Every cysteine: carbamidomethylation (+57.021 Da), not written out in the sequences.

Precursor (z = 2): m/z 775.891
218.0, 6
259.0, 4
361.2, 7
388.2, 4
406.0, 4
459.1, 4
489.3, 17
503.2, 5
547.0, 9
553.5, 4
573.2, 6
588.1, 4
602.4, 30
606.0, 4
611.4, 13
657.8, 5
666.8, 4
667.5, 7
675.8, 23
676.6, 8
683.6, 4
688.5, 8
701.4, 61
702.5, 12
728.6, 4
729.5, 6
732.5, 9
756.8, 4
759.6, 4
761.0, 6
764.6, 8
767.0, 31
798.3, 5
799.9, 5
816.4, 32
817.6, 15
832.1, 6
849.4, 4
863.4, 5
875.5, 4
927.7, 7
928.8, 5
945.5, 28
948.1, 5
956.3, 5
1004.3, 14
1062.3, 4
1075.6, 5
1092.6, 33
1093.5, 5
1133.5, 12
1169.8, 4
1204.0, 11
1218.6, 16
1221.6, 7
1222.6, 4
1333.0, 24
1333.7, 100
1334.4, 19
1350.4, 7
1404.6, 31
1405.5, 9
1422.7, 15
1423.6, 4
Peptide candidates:
  SIEEFEDVLRDAK (very strong, 99%)
Modifications: none
Matched intensity: 66%
Bond coverage: 12 of 12
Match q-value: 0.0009
From protein: Phosphoglycerate kinase (pgk, Q88YH5)
Position in protein: 305-317
Organism: Lactiplantibacillus plantarum
Neutral mass: 1549.767 Da
Marked peaks: 218.0 y2, 489.3 y4, 602.4 y5, 701.4 y6, 816.4 y7, 945.5 y8, 1092.6 y9, 547.0 y9^2, 1221.6 y10, 611.4 y10^2, 675.8 y11^2, 732.5 y12^2, 459.1 b4, 1218.6 b10, 1333.7 b11, 1404.6 b12, 683.6 y6-H2O, 1075.6 y9-NH3, 588.1 b5-H2O, 767.0 prec-H2O^2, 702.5 y6 isotope, 817.6 y7 isotope, 1093.5 y9 isotope, 1222.6 y10 isotope, 1405.5 b12 isotope

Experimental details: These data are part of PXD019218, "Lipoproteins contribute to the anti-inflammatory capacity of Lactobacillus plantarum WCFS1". This sample is of Lactiplantibacillus plantarum WCFS1 origin. Experimental condition: strain: WCFS1; material: culture supernatant proteins; medium: chemically defined medium; extract: TCA precipitation, SDS-PAGE gel slices; genotype: lgt deletion mutant; fraction: gel slice 5. Digestion was done with trypsin. Instrument used: LTQ Orbitrap. Fragmentation used: CID. Fragment masses are of low resolution, good to about 0.5 m/z.